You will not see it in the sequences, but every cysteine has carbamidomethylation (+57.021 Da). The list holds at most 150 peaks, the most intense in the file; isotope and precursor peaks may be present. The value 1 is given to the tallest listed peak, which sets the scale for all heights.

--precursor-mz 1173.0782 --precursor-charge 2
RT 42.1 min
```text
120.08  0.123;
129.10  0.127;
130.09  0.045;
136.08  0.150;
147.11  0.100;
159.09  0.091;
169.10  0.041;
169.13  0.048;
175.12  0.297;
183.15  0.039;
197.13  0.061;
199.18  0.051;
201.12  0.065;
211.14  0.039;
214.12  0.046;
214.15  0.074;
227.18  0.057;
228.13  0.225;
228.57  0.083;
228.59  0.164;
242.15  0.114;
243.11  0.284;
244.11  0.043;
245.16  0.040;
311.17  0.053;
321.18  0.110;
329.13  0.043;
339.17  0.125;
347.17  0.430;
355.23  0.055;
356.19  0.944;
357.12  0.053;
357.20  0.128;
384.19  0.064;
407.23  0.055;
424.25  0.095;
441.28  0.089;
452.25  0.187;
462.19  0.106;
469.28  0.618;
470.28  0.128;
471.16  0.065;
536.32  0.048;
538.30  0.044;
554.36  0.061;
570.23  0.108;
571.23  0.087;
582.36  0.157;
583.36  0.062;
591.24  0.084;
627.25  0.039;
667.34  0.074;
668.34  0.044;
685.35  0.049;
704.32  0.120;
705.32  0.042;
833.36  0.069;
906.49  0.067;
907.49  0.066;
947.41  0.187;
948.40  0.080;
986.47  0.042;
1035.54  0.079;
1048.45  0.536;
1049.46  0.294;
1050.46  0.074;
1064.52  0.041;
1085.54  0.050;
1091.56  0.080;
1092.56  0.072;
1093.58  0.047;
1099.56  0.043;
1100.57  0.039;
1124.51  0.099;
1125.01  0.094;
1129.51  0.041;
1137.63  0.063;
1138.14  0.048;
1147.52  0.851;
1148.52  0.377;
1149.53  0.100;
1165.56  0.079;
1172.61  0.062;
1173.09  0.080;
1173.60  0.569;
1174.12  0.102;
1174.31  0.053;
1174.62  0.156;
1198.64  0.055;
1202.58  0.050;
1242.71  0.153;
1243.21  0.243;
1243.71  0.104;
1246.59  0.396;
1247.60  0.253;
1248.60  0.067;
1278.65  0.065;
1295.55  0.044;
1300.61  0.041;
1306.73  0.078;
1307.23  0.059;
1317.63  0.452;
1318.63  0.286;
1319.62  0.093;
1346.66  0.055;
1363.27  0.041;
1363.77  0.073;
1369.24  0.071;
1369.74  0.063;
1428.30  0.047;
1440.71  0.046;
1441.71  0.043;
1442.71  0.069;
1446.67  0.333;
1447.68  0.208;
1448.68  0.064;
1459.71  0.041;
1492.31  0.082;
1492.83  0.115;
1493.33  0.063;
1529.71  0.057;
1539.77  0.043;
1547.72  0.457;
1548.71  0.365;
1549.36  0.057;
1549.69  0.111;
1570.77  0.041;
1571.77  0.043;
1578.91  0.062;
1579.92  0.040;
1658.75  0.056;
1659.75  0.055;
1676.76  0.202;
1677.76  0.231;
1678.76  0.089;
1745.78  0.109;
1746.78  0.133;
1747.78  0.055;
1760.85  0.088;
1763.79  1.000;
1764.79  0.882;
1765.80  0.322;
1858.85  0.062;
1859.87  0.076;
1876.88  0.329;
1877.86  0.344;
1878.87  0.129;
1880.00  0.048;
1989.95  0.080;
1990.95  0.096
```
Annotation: 175.12 = y1, 199.18 = internal-LI-28, 201.12 = internal-IS, 214.15 = internal-QL-28, 227.18 = internal-LI, 228.13 = b2, 242.15 = internal-QL, 243.11 = internal-NQ, 244.11 = internal-NQ iso1, 339.17 = b3-17, 347.17 = y3, 355.23 = internal-QLI, 356.19 = b3, 357.20 = b3 iso1, 441.28 = a4, 452.25 = b4-17, 462.19 = y4, 469.28 = b4, 470.28 = b4 iso1, 554.36 = a5, 582.36 = b5, 583.36 = b5 iso1, 591.24 = y5, 704.32 = y6, 705.32 = y6 iso1, 833.36 = y7, 947.41 = y8, 948.40 = y8 iso1, 986.47 = y18-18^2, 1048.45 = y9, 1049.46 = y9 iso1, 1050.46 = y9 iso2, 1099.56 = b10, 1100.57 = b10 iso1, 1129.51 = y10-18, 1147.52 = y10, 1148.52 = y10 iso1, 1149.53 = y10 iso2, 1198.64 = b11, 1246.59 = y11, 1247.60 = y11 iso1, 1248.60 = y11 iso2, 1300.61 = y12-17, 1317.63 = y12, 1318.63 = y12 iso1, 1319.62 = y12 iso2, 1446.67 = y13, 1447.68 = y13 iso1, 1448.68 = y13 iso2, 1529.71 = y14-18, 1547.72 = y14, 1658.75 = y15-18, 1659.75 = y15-18 iso1, 1676.76 = y15, 1677.76 = y15 iso1, 1678.76 = y15 iso2, 1745.78 = y16-18, 1746.78 = y16-18 iso1, 1747.78 = y16-18 iso2, 1763.79 = y16, 1764.79 = y16 iso1, 1765.80 = y16 iso2, 1858.85 = y17-18, 1859.87 = y17-18 iso1, 1876.88 = y17, 1989.95 = y18, 1990.95 = y18 iso1
Sequence: INQLISETEAVVTNELEDGDR
ID confidence: 99%
Modifications: none | Calculated mass: 2344.1394 Da | Precursor error: +1.0 ppm | Explained intensity: 66% | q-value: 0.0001 | Order not shown by the fragments: I1-N2, G19-D20

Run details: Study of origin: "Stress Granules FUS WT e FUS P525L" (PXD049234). The specimen is from Homo sapiens. The study characterises the protein content of stress granules in a neural human cell model carrying wild-type FUS or the ALS-linked FUS P525L mutant. Stress granules induced by arsenite were immunoprecipitated through GFP-tagged G3BP1, with beads-only controls, in triplicate. Recorded for this sample: material: stress granule immunoprecipitate; genotype: FUS wild type; treatment: anti-GFP pull-down (GFP-G3BP1); stress: sodium arsenite 0.5 mM. Cleaved with trypsin. The instrument was Orbitrap Exploris 480, and the fragmentation method was HCD.